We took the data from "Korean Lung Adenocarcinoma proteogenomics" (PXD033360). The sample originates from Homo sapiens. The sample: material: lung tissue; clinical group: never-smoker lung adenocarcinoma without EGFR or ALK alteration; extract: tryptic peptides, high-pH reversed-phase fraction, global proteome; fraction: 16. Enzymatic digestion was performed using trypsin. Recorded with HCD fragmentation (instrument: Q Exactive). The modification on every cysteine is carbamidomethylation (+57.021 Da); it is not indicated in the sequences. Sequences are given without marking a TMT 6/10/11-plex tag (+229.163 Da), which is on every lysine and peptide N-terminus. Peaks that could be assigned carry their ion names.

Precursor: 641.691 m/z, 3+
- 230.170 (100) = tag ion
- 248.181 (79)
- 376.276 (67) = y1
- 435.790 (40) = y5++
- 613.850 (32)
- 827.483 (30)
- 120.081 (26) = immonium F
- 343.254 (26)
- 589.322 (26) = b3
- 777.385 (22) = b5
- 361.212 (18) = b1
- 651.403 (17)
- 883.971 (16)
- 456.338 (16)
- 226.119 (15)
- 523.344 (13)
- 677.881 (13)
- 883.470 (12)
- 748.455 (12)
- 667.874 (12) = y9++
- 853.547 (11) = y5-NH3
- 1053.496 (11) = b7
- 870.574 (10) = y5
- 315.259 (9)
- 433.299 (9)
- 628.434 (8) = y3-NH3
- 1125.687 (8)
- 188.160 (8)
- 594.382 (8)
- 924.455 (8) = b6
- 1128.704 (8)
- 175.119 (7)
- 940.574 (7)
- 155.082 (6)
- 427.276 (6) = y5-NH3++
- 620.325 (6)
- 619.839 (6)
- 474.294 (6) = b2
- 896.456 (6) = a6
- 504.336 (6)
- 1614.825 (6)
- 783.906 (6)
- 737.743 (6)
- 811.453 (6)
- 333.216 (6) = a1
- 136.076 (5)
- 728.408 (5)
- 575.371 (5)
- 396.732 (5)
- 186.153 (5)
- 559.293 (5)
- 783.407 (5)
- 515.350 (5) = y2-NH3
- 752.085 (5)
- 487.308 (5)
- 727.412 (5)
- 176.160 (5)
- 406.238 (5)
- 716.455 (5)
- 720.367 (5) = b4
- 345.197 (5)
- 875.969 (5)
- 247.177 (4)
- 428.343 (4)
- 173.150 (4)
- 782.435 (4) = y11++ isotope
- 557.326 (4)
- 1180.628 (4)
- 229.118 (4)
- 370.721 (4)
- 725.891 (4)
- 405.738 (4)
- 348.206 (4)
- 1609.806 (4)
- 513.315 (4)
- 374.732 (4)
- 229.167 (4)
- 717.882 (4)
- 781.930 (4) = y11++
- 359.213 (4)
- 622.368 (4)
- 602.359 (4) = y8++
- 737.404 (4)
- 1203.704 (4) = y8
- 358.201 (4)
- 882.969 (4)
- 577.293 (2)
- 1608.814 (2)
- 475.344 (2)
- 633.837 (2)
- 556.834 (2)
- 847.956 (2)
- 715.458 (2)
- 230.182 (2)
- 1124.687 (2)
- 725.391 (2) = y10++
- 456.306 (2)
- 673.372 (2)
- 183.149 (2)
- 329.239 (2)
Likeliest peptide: MLDMGFEPQIRK
Confidence in the match: secure, 99%
Modified residues: only the fixed ones | Formula: C80[13C]8H145N19[15N]2O22S2 | Matched intensity: 42% | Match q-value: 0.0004 | Measured neutral mass: 1922.051 Da | Residues the ladder does not order: P8-R11